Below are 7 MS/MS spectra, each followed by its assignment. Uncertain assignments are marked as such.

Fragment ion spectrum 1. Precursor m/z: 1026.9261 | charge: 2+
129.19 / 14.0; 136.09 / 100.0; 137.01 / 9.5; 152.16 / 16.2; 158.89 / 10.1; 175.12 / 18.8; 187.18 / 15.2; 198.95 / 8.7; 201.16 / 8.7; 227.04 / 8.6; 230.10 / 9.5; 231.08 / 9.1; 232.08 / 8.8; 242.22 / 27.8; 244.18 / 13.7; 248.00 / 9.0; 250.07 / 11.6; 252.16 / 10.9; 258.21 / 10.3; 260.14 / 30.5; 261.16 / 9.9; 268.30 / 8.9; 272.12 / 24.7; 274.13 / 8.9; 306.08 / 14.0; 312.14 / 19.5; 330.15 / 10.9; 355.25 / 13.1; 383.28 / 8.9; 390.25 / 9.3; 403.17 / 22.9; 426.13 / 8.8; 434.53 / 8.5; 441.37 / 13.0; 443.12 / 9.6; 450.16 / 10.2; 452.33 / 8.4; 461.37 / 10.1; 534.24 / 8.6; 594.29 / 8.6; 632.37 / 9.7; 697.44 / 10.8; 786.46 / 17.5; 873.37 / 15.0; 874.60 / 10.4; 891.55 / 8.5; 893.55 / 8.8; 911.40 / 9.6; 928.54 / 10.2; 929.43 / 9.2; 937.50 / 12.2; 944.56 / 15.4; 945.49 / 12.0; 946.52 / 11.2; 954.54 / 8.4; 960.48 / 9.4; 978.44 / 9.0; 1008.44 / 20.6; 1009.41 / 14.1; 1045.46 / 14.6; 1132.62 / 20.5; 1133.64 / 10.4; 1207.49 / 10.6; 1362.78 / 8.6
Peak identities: y(1)+ +R 175.12; y(2)+ +V 274.13; y(3)+ +E 403.17; y(8)+ 937.50; y(9)+ +A 1008.44; b(3)+ +SAT 260.14; b(10)+ 1045.46; b(3)-H2O+ 242.22; b(4)-H2O+ 355.25; y(9)+ isotope 1009.41
Interpretation: SATLSSTES[+79.9663]TASGM[+15.9949]QDEVR (35%); alternatively SATLSSTEST[+79.9663]ASGM[+15.9949]QDEVR (20%); alternatively SATLSST[+79.9663]ESTASGM[+15.9949]QDEVR (15%); alternatively SATLSS[+79.9663]TESTASGM[+15.9949]QDEVR (10%)
Too few site-determining ions to place the modification firmly.
Measured neutral mass: 2051.838 Da

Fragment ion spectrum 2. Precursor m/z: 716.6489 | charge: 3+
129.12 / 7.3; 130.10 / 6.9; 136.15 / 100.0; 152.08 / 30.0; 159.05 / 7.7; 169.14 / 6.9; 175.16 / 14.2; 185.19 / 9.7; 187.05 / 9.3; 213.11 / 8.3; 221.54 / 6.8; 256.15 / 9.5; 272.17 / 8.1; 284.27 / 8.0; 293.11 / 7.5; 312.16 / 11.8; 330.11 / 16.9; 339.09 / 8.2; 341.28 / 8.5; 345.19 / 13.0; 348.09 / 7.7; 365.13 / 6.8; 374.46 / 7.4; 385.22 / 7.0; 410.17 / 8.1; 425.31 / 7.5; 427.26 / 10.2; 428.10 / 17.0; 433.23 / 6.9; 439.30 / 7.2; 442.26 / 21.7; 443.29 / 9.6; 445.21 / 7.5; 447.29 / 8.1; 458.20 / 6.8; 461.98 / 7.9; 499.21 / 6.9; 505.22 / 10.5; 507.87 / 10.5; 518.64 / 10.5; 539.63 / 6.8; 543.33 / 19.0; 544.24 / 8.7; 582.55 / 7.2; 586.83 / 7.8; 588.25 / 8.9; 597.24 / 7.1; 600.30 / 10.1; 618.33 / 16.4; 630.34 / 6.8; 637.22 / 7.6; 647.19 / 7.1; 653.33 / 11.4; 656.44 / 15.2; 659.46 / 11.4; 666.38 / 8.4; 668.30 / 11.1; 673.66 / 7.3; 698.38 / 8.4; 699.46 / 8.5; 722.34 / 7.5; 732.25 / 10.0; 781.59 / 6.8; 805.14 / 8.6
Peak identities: y(1)+ +R 175.16; y(3)+ +GL 345.19; y(4)+ +P 442.26; y(5)+ +T 543.33; y(5)++ 272.17; y(6)+ +L 656.44; b(6)+ 653.33; y(4)-NH3+ 425.31; b(3)-H3PO4+ 256.15; b(4)-H2O+ 433.23; b(7)-H2O+ 732.25; b(15)-H3PO4++ 805.14; a(7)+ 722.34; y(5)+ isotope 544.24
Interpretation: DS[+79.9663]APTTPTS[+79.9663]PTEFLTPGLR (30%); alternatively DSAPTT[+79.9663]PTS[+79.9663]PTEFLTPGLR (25%); alternatively DSAPT[+79.9663]TPTS[+79.9663]PTEFLTPGLR (10%); alternatively DS[+79.9663]APTTPTSPT[+79.9663]EFLTPGLR (5%)
Too few site-determining ions to place the modification firmly.
Measured neutral mass: 2146.925 Da

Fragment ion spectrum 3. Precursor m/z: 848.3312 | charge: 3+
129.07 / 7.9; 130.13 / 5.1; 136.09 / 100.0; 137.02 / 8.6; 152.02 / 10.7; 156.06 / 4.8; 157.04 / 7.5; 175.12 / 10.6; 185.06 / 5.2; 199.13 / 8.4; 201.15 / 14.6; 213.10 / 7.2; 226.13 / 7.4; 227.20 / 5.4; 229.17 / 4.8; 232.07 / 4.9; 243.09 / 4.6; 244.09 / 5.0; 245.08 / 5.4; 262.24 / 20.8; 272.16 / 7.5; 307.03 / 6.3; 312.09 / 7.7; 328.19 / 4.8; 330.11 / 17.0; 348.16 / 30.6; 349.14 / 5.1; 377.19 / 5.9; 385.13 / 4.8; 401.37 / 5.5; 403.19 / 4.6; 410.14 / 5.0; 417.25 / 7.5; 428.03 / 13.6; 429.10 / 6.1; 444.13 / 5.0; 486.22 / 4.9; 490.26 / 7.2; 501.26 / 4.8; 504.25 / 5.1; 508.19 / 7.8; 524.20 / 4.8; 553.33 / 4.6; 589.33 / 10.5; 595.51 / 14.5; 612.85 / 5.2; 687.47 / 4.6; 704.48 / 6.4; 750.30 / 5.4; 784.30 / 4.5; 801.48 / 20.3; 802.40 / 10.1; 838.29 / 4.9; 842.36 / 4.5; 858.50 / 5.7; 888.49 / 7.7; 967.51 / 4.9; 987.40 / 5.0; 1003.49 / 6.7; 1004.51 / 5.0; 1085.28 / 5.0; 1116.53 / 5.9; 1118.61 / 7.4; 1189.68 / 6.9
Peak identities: y(1)+ +R 175.12; y(2)+ +S 262.24; y(3)+ +D 377.19; y(4)+ +L 490.26; y(5)+ +V 589.33; y(6)+ +D 704.48; y(7)+ +P 801.48; y(8)+ +S 888.49; y(9)+ +D 1003.49; y(10)+ +D 1118.61; b(2)+ +KP 226.13; b(4)+ +DY 504.25; b(6)+ +S[+79.9663]S[+79.9663] 838.29; b(4)-H2O+ 486.22; immonium Y 136.09; y(7)+ isotope 802.40; y(9)+ isotope 1004.51
Interpretation: KPDYS[+79.9663]S[+79.9663]SEEELDDSPDVLDSR (40%); alternatively KPDYS[+79.9663]SS[+79.9663]EEELDDSPDVLDSR (35%); alternatively KPDYSS[+79.9663]S[+79.9663]EEELDDSPDVLDSR (20%)
Too few site-determining ions to place the modification firmly.
Measured neutral mass: 2541.972 Da

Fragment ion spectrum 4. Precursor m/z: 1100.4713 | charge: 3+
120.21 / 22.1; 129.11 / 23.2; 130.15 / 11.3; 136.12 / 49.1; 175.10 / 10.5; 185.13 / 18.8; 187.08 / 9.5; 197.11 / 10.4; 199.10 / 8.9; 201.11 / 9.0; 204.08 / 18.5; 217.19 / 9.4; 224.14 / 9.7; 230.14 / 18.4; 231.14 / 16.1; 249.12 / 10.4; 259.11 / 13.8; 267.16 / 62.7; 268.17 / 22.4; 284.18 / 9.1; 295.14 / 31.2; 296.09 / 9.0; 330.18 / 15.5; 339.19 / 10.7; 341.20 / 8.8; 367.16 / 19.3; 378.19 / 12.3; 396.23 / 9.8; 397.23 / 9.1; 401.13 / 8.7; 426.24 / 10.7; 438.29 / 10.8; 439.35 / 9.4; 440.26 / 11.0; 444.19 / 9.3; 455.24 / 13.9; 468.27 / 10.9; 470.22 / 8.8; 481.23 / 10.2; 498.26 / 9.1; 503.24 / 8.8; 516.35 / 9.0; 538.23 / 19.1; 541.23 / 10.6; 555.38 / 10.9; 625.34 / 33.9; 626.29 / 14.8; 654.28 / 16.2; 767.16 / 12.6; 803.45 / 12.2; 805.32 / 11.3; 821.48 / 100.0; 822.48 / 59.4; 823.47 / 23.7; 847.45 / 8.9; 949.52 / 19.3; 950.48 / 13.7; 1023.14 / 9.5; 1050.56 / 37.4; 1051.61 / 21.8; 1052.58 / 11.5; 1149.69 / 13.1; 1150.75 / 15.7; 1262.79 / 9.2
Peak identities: none
Interpretation: no reliable match
Measured neutral mass: 3298.392 Da

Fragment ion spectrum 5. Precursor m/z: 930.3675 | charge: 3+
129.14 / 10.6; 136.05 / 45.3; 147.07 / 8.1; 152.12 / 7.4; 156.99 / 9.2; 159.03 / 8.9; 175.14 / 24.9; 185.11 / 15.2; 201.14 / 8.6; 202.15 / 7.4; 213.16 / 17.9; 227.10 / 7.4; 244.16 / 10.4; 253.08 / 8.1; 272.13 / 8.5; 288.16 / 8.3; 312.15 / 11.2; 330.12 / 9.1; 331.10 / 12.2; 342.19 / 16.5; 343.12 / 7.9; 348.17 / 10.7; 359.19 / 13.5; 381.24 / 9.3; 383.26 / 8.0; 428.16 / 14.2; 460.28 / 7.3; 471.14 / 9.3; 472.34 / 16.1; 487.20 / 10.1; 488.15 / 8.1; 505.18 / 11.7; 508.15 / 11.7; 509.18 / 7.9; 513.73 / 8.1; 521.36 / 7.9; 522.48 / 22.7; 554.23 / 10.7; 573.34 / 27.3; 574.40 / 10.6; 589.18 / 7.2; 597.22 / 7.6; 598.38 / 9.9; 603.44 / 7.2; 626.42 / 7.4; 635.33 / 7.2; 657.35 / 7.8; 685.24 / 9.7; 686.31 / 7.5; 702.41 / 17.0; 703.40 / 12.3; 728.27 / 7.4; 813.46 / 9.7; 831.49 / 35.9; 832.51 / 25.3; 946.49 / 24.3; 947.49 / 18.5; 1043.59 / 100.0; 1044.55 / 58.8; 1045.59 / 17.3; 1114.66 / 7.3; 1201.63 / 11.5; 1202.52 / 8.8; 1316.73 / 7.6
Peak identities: y(1)+ +R 175.14; y(2)+ +L 288.16; y(3)+ +A 359.19; y(4)+ +L 472.34; y(5)+ +T 573.34; y(6)+ +E 702.41; y(7)+ +E 831.49; y(8)+ +D 946.49; y(9)+ +P 1043.59; y(9)++ 522.48; y(10)+ +A 1114.66; y(11)+ +S 1201.63; y(12)+ +D 1316.73; b(5)+ 505.18; b(5)++ 253.08; b(10)++ 554.23; y(3)-NH3+ 342.19; y(7)-H2O+ 813.46; b(5)-H2O+ 487.20; b(13)-H2O++ 728.27; a(2)+ 147.07; a(4)+ 348.17; b(2)-H2O+ or y(1)-H2O+ 156.99; y(5)+ isotope 574.40; y(8)+ isotope 947.49
Interpretation: SSSNESFS[+79.9663]SNQS[+79.9663]ADSAPDEETLALR (20%); alternatively SSSNES[+79.9663]FSSNQS[+79.9663]ADSAPDEETLALR (20%); alternatively SSSNESFSS[+79.9663]NQS[+79.9663]ADSAPDEETLALR (15%); alternatively SSSNES[+79.9663]FSS[+79.9663]NQSADSAPDEETLALR (10%)
Too few site-determining ions to place the modification firmly.
Measured neutral mass: 2788.081 Da

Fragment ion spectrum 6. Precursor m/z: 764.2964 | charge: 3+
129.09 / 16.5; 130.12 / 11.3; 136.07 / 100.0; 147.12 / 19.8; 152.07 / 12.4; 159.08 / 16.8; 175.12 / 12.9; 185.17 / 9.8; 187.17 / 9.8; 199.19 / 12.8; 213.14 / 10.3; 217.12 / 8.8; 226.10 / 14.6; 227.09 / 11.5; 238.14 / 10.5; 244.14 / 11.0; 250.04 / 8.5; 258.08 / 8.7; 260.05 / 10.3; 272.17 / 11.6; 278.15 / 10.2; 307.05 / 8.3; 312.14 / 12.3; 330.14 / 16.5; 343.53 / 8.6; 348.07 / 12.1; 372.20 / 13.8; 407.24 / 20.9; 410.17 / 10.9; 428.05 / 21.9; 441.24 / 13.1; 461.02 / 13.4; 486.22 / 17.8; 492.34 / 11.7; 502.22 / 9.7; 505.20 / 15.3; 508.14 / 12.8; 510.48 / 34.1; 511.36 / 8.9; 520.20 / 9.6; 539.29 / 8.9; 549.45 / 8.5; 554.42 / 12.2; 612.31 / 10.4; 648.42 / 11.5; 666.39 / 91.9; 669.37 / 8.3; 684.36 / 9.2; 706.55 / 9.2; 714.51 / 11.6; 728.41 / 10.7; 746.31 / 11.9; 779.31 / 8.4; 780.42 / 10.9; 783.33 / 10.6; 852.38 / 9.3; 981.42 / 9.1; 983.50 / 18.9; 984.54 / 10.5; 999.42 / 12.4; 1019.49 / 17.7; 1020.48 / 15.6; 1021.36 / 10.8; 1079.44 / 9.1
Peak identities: y(1)+ +K 147.12; y(3)+ +PQ 372.20; y(4)+ +S[+79.9663] 539.29; b(2)+ +SE 217.12; b(10)++ 549.45; y(5)-H3PO4+ 554.42; y(6)-H3PO4+ 669.37; y(9)-H3PO4+ 983.50; b(8)-H3PO4+ 783.33; b(10)-H3PO4+ 999.42; y(9)-H3PO4+ isotope 984.54
Interpretation: SESHGESS[+79.9663]SELGEQDLS[+79.9663]PQK (45%); alternatively SESHGESSS[+79.9663]ELGEQDLS[+79.9663]PQK (25%); alternatively SESHGES[+79.9663]SSELGEQDLS[+79.9663]PQK (20%)
Too few site-determining ions to place the modification firmly.
Measured neutral mass: 2289.867 Da

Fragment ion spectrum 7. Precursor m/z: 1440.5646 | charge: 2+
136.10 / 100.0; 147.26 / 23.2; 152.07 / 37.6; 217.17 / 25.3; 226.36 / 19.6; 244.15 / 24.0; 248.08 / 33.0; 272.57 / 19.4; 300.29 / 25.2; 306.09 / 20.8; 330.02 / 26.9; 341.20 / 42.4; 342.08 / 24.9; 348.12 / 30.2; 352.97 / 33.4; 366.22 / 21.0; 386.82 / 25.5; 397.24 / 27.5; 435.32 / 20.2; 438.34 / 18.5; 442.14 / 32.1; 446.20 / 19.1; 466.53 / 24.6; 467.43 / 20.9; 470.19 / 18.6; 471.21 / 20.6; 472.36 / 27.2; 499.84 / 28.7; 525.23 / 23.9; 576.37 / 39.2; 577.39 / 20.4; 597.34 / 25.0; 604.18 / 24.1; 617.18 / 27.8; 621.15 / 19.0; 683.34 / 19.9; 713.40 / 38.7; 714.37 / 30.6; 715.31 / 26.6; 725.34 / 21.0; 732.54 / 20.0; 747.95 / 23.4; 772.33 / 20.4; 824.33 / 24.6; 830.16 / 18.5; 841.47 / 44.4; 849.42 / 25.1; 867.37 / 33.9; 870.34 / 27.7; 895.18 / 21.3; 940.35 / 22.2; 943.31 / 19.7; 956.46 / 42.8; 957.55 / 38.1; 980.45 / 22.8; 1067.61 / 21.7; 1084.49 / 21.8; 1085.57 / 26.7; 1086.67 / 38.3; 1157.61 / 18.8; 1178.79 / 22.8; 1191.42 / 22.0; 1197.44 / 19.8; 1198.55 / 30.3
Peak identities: none
Interpretation: no confident match
Measured neutral mass: 2879.115 Da

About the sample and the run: organism=Mus musculus. Analysis was carried out on Orbitrap Fusion Lumos. The fragment scans are low resolution (about ±0.5 m/z).